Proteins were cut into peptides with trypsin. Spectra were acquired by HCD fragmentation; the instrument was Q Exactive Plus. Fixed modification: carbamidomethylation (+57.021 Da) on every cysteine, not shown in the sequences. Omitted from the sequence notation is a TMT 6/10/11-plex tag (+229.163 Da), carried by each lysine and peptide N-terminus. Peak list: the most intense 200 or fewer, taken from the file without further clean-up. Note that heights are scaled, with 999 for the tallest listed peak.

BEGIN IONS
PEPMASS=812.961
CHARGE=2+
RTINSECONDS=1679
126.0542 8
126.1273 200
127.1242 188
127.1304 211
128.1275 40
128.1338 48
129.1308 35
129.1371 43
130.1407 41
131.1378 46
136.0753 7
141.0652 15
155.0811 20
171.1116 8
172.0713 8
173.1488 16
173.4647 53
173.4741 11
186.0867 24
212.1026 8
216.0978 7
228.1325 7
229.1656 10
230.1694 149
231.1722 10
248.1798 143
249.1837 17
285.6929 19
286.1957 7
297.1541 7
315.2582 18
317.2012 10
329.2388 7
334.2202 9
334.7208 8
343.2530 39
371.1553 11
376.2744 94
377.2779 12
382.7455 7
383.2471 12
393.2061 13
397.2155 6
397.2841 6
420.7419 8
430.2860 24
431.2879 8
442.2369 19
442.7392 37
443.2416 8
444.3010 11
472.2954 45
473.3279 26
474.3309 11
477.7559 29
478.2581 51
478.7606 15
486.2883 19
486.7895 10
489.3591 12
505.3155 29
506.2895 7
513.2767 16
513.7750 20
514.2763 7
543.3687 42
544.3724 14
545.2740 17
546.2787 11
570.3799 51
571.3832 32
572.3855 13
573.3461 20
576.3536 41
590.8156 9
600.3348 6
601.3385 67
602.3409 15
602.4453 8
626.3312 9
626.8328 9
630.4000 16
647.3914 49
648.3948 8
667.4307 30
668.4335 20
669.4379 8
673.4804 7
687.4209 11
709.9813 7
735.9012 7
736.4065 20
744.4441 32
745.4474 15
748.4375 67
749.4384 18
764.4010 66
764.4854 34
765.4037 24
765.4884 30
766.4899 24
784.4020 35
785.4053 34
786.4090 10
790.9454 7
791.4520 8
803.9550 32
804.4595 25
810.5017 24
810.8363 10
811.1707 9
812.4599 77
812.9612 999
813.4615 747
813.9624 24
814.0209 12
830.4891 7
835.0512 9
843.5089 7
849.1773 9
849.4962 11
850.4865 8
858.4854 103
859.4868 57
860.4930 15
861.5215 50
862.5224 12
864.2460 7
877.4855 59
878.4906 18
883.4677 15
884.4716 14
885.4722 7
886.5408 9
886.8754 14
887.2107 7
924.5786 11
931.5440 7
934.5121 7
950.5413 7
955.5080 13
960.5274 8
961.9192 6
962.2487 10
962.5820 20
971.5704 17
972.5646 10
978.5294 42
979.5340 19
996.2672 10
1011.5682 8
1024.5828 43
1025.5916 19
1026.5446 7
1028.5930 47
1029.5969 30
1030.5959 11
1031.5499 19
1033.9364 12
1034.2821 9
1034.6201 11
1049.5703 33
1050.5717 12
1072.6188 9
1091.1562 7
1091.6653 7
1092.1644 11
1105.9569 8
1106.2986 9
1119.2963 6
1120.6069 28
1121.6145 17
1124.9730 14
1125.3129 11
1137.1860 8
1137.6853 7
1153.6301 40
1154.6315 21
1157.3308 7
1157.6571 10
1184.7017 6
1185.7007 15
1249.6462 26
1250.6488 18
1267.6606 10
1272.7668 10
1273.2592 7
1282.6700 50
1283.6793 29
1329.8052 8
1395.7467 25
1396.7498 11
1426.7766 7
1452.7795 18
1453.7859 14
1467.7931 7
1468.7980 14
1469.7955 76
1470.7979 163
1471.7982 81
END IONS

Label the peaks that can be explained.
- y(1), 376.2744
- y(2), 505.3155
- y(3), 576.3536
- y(4), 647.3914
- y(5), 748.4375
- y(6), 861.5215
- y(7), 1024.5828
- y(8), 1153.6301
- y(9), 1282.6700
- b(1), 343.2530
- b(2), 472.2954
- b(3), 601.3385
- b(4), 764.4010
- b(5), 877.4855
- b(6), 978.5294
- b(7), 1049.5703
- b(8), 1120.6069
- b(9), 1249.6462
- y(6)-H2O, 843.5089
- b(6)-H2O, 960.5274
- b(7)-H2O, 1031.5499
- a(1), 315.2582
- a(2), 444.3010
- a(3), 573.3461
- a(4), 736.4065
- a(6), 950.5413
- precursor-H2O 2+, 803.9550
- precursor 2+, 812.9612
- Imm-Y, 136.0753
- cleaved tag, 230.1694
- reporter ion, 126.1273
- reporter ion, 127.1242
- reporter ion, 127.1304
- reporter ion, 128.1275
- reporter ion, 128.1338
- reporter ion, 129.1308
- reporter ion, 129.1371
- reporter ion, 130.1407
- reporter ion, 131.1378
- cleaved tag isotope, 231.1722
- y(1) isotope, 377.2779
- b(3) isotope, 602.3409
- y(4) isotope, 648.3948
- y(5) isotope, 749.4384
- b(4) isotope, 765.4037
- precursor-H2O 2+ isotope, 804.4595
- precursor 2+ isotope, 813.4615
- precursor 2+ 2nd isotope, 813.9624
- y(6) isotope, 862.5224
- b(5) isotope, 878.4906
- b(6) isotope, 979.5340
- y(7) isotope, 1025.5916
- b(7) isotope, 1050.5717
- b(8) isotope, 1121.6145
- y(8) isotope, 1154.6315
- b(9) isotope, 1250.6488
- y(9) isotope, 1283.6793

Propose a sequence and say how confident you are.
1. LEEYLTAAEK (secure)
Probably mixed in: EADPAAVAAATAASELPPPPK [z=3] - y(2) 473.3279, b(3) 545.2740, y(3) 570.3799, y(4) 667.4307, y(5) 764.4854, b(6) 784.4020, b(7) 883.4677